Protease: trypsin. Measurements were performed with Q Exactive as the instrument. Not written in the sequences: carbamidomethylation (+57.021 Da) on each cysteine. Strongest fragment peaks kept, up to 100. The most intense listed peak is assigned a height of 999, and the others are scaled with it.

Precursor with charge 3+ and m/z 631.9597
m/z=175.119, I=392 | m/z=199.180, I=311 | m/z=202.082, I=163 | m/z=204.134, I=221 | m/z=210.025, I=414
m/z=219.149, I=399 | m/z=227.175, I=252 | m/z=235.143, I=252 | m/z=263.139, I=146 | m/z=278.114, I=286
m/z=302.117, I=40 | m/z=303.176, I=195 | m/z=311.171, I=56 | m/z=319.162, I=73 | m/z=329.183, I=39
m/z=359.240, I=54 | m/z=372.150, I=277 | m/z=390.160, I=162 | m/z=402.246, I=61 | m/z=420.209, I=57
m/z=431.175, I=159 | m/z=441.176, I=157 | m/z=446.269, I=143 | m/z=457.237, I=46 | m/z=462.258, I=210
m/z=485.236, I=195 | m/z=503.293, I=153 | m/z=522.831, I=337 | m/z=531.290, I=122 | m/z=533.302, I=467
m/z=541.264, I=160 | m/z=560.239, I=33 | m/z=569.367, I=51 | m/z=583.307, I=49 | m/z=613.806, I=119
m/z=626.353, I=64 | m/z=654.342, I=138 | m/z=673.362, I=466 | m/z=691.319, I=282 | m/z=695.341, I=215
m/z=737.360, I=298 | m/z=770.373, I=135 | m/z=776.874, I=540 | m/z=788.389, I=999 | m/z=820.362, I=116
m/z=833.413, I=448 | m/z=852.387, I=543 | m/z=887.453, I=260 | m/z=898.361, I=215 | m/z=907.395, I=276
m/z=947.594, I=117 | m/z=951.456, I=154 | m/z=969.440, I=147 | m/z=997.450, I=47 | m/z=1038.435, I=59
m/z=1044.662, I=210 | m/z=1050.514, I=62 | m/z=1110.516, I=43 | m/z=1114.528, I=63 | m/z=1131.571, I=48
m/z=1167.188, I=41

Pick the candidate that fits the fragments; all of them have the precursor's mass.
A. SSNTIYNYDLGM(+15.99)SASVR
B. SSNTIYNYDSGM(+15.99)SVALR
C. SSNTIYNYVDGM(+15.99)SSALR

Candidate C, SSNTIYNYVDGM(+15.99)SSALR.

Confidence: 99%
Peak assignments:
m/z 175.119: y1+
m/z 359.240: y3+
m/z 446.269: y4+
m/z 533.302: y5+
m/z 737.360: y7+
m/z 852.387: y8+
m/z 951.456: y9+
m/z 1114.528: y10+
m/z 390.160: b4+
m/z 673.362: y7-CH4SO+
m/z 788.389: y8-CH4SO+
m/z 887.453: y9-CH4SO+
m/z 1050.514: y10-CH4SO+
m/z 372.150: b4-H2O+
m/z 485.236: b5-H2O+
m/z 311.171: int(NTI-H2O)
m/z 329.183: int(NTI)
m/z 441.176: int(YNY)